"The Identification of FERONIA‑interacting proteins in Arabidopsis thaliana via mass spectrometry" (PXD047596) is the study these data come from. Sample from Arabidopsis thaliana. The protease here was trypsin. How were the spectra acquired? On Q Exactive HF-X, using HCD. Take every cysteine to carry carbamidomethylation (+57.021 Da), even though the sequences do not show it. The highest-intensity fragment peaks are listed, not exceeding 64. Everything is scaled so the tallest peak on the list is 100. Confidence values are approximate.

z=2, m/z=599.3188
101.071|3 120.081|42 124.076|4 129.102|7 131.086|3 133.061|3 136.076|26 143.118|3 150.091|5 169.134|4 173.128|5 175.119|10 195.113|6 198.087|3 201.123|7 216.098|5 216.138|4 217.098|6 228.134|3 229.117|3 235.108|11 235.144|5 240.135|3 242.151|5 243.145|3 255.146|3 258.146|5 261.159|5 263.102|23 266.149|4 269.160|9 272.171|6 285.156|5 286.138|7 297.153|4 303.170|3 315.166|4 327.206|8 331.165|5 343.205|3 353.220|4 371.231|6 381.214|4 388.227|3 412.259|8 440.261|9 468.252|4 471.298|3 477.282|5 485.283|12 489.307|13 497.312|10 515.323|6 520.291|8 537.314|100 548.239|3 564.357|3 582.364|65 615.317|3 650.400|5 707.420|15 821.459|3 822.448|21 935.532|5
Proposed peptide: FDLN(+0.98)GIPPAPR
P(correct): 99%
Next best: none close
Mods: deamidation on N4; Theoretical neutral mass: 1196.6190 Da; Bonds covered: 9 of 10; Measured neutral mass: 1196.623 Da; Residues the ladder does not order: F1-D2
Marked peaks: 175.12 [y1+], 272.17 [y2+], 343.21 [y3+], 440.26 [y4+], 537.31 [y5+], 269.16 [y5++], 650.40 [y6+], 707.42 [y7+], 822.45 [y8+], 935.53 [y9+], 263.10 [b2+], 548.24 [b5+], 255.15 [y2-NH3+], 520.29 [y5-NH3+], 235.11 [a2+], 195.11 [internal PP], 201.12 [internal DL-CO], 229.12 [internal DL], 266.15 [internal PPA], 286.14 [internal LN(+0.98)G], 120.08 [imm. F]